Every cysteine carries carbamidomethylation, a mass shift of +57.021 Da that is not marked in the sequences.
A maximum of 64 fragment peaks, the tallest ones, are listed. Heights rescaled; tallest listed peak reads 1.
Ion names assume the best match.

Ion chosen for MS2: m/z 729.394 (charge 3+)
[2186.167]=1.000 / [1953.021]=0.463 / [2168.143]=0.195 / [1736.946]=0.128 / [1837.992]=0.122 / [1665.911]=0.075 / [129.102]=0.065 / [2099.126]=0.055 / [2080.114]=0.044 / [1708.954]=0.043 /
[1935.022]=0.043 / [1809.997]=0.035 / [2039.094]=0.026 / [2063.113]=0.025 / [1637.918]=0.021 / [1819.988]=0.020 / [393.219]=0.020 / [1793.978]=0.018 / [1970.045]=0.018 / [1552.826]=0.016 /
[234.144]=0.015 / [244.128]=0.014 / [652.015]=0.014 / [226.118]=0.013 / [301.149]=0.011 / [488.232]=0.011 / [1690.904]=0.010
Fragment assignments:
mz,ion
234.14,y2
1552.83,b14
1637.92,a15
1665.91,b15
1708.95,a16
1736.95,b16
1810.00,a17
1819.99,b17-H2O
1837.99,b17
1935.02,b18-H2O
1953.02,b18
2039.09,y19
2063.11,b19-H2O
2186.17,p
First choice: FPQNAIRQRSLGPSLATDKS
Probability correct: 0.85
Close rivals: none in contention
Molecular formula: C94H156N30O30 | Calculated monoisotopic mass: 2185.1604 Da | Bonds covered: 6 of 19 | Observed mass: 2185.160 Da | Order taken from the database: P2-S14, K19-S20

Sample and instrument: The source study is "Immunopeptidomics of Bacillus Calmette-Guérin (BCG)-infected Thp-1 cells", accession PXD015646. PMA-differentiated THP-1 cells infected with BCG-GFP; lysis, immunoprecipitation with W6/32 (HLA class I), acid elution, RP-HPLC cleanup into two pooled fractions (odd/even); nanoLC-MS/MS on Orbitrap Fusion Lumos, HCD, searched with no enzyme specificity. The sample: organism: Homo sapiens infected with Mycobacterium bovis BCG; strain: THP-1; material: macrophage-like cells (PMA-differentiated); treatment: infection with BCG-GFP; extract: HLA class I-bound peptides (W6/32 immunoprecipitation); fraction: pooled odd HPLC fractions. Was there a digestion step? No, the peptides were measured without protease treatment. Mass spectrometer used: Orbitrap Fusion Lumos.